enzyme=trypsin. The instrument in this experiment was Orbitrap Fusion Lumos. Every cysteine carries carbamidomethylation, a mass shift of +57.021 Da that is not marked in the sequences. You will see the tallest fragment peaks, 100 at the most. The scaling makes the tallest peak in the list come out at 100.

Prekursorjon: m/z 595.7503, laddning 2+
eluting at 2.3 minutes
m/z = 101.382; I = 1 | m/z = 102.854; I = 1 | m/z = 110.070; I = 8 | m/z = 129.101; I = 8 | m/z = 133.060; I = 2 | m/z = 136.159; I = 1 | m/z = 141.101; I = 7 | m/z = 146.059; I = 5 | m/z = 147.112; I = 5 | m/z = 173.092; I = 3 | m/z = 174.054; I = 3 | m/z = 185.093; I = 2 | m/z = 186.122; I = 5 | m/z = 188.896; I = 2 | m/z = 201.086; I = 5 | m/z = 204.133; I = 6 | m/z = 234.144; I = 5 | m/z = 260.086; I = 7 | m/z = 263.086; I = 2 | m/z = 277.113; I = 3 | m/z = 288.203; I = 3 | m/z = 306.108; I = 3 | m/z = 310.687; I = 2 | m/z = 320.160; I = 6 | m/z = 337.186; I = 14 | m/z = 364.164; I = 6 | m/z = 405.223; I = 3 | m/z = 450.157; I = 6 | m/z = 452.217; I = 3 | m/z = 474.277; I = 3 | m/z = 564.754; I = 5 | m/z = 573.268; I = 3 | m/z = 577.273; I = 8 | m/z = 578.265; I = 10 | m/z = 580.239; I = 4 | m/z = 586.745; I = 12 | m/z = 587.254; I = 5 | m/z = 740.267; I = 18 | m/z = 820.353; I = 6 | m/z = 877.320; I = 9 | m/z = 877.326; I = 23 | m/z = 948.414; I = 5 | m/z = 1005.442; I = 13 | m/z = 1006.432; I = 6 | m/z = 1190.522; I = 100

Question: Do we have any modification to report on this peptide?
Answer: No modification to report.

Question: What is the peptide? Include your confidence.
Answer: EALHCSECGK [almost certain, 99%]

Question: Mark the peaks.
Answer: 110.070 = immonium H; 129.101 = y1-H2O; 147.112 = y1; 173.092 = a2; 186.122 = y2-H2O; 201.086 = b2; 204.133 = y2; 364.164 = y3; 580.239 = y5; 586.745 = parent-H2O++; 740.267 = y6; 877.326 = y7